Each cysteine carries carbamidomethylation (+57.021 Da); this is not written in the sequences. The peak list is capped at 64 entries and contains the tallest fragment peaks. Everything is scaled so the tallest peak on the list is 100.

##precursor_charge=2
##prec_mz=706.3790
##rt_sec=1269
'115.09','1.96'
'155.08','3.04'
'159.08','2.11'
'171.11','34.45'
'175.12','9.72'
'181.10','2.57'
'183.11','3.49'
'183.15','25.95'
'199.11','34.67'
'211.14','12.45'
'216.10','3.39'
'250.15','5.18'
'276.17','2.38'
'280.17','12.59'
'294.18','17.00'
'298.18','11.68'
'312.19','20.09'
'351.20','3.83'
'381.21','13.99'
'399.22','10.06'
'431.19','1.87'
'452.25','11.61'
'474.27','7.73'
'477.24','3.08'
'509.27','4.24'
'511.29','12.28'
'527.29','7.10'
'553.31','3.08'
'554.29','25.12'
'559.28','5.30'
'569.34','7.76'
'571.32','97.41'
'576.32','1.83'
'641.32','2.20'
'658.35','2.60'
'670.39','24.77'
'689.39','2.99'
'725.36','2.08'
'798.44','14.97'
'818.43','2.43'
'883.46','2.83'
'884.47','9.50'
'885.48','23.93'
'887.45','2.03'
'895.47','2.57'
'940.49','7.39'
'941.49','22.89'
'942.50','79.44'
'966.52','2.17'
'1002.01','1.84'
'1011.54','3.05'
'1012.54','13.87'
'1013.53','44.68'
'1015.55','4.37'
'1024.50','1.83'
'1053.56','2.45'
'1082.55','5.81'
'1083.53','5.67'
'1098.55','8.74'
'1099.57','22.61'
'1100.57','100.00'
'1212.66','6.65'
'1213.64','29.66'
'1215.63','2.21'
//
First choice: TPLSAGSQVPPTTR (near certain, 99%)
Molecular formula: C60H102N18O21; Error: -2.3 ppm; Matched intensity: 79%; Backbone bonds with an ion: 11 of 13; Protein: Carbohydrate binding domain cbm49 protein (ACA1_245650, L8GK98); Residues: 265-278; Stretches of unproven order: T1-P2, P11-T12
What each peak is: internal-SA 159.08, a2 171.11, y1 175.12, b2-H2O 181.10, internal-PL-CO 183.15, b2 199.11, internal-PL 211.14, internal-SQ 216.10, y2 276.17, internal-PLS-H2O 280.17, b3-H2O 294.18, internal-PLS 298.18, b3 312.19, b4-H2O 381.21, b4 399.22, b5-H2O 452.25, y4 474.27, b6-H2O 509.27, y5-H2O 553.31, y5-NH3 554.29, y5 571.32, y6 670.39, y7 798.44, y8 885.48, y9 942.50, y10 1013.53, y11-H2O 1082.55, y11-NH3 1083.53, y11 1100.57, y12 1213.64

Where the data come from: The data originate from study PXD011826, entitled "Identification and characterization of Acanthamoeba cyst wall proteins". The sample analysed here came from Acanthamoeba castellanii str. Neff. Conditions of this sample: strain: Neff; material: purified mature cyst walls. The proteins were cleaved with trypsin.